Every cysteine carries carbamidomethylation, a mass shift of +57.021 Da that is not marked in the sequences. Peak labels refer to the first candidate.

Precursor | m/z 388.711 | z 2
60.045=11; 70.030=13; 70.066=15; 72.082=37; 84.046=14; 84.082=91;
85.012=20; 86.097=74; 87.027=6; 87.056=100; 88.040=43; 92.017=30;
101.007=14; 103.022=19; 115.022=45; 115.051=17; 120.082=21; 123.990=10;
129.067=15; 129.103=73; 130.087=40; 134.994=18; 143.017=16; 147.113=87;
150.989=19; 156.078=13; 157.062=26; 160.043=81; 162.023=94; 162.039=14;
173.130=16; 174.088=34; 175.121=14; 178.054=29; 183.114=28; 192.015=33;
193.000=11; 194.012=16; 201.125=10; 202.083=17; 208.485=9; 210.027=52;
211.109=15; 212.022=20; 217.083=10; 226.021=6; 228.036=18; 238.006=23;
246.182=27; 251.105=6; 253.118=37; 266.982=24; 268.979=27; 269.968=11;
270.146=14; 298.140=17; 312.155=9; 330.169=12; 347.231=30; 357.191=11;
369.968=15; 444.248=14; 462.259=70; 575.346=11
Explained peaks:
- 147.113: y1
- 246.182: y2
- 347.231: y3
- 462.259: y4
- 575.346: y5
- 202.083: b2
- 129.103: y1-H2O
- 130.087: y1-NH3
- 444.248: y4-H2O
- 298.140: b3-NH3
- 87.056: a1
- 174.088: a2
- 312.155: internal IDT-H2O
- 330.169: internal IDT
- 60.045: Imm-S
- 72.082: Imm-V
- 84.082: Imm-K-NH3
- 86.097: Imm-L/I
- 88.040: Imm-D
Best match: NSIDTVK, probability 99%
Modifications: none; Theoretical neutral mass: 775.4076 Da; Backbone bonds with an ion: 5 of 6; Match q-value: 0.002; Neutral mass: 775.407 Da

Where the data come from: Protein digestion was performed with trypsin. Mass spectrometer: Q Exactive HF. Fragmentation method: HCD.